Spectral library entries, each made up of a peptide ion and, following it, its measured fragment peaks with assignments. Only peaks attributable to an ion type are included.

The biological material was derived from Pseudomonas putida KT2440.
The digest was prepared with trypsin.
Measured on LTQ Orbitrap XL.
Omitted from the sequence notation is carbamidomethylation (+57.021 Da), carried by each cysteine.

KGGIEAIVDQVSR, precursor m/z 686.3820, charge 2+
175.119 [35] [y1] 328.233 [18] [a4] 356.227 [21] [b4] 489.278 [73] [y4] 604.299 [10] [y5] 669.390 [9] [b7] 677.371 [10] [precursor-H2O^2+] 677.872 [38] [precursor-NH3^2+]
703.373 [66] [y6] 816.450 [54] [y7] 883.480 [9] [b9] 887.492 [74] [y8] 1016.535 [94] [y9] 1186.647 [10] [y11] 1243.656 [100] [y12]
How sure: almost certain